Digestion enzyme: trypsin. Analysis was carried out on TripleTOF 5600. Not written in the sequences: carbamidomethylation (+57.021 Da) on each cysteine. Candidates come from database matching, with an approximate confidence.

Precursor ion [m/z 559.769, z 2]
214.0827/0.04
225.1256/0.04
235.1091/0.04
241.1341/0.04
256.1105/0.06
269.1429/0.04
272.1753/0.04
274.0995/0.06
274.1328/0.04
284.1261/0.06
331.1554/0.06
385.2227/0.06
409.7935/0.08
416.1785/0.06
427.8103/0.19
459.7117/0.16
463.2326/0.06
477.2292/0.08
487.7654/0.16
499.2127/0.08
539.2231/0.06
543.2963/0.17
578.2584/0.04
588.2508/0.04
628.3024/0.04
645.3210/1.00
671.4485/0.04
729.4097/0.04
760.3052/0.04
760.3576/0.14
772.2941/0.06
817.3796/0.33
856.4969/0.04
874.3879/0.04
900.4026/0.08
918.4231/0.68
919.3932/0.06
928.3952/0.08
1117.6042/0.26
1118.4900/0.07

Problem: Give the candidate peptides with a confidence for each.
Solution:
* SITGDPADNTK (99%)

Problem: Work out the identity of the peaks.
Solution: y4 477.2292, y6 645.3210, y7 760.3576, y8 817.3796, y9 918.4231, y9^2 459.7117, y6-NH3 628.3024, y9-H2O 900.4026, int DPA 284.1261

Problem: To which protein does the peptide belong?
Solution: NADH-cytochrome b5 reductase (LOC110523825, A0A8C7R433), residues 199 to 209.